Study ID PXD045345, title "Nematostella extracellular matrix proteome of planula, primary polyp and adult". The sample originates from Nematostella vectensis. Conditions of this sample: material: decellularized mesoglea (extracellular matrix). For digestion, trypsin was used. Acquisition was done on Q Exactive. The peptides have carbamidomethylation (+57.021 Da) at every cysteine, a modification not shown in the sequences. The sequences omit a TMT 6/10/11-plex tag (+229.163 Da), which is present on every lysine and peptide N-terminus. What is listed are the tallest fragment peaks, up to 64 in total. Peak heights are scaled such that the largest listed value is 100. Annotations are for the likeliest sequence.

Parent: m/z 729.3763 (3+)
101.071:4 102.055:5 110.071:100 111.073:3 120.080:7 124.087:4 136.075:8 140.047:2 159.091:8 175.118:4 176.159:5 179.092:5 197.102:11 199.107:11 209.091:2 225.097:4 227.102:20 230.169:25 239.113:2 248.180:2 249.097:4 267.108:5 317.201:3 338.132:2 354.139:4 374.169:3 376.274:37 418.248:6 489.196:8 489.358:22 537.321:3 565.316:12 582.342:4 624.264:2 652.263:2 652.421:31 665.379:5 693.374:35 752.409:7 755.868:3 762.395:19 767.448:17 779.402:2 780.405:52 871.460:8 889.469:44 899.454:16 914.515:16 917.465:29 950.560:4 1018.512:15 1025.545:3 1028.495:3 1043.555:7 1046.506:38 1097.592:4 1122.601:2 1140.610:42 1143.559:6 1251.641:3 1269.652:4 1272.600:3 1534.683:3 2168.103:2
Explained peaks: Q immonium 101.07; E immonium 102.06; H immonium 110.07; H immonium iso1 111.07; F immonium 120.08; Y immonium 136.08; int. SH-CO 197.10; int. EP-CO 199.11; int. EP-H2O 209.09; int. SH 225.10; int. EP 227.10; cleaved tag 230.17; int. HE-CO 239.11; int. HE-H2O 249.10; int. HE 267.11; b1 317.20; int. SHE 354.14; int. PEF 374.17; y1 376.27; b2 418.25; int. PEFD 489.20; y2 489.36; a3 537.32; b3 565.32; int. PEFDY 652.26; y3 652.42; a4 665.38; b4 693.37; a5 752.41; b5-H2O 762.40; y4 767.45; b5 780.41; a6 889.47; b6-H2O 899.45; y5 914.52; b6 917.47; a7 1018.51; y6-H2O 1025.55; b7-H2O 1028.50; y6 1043.56; b7 1046.51; y7-H2O 1122.60; y7 1140.61; b8 1143.56; y8-H2O 1251.64; y8 1269.65; b9 1272.60; b11 1534.68
Likeliest peptide: STFQSHEPEFDYLK (high)
Molecular formula: C95[13C]8H150N20[15N]2O30; Theoretical neutral mass: 2185.1097 Da; Precursor error: -1.2 ppm; Explained intensity: 92%; Bonds covered: 13 of 13; Protein's organism: Nematostella vectensis; Precursor neutral mass: 2185.107 Da; Specificity: one end was not made by the enzyme; Residues whose order the peaks leave open: none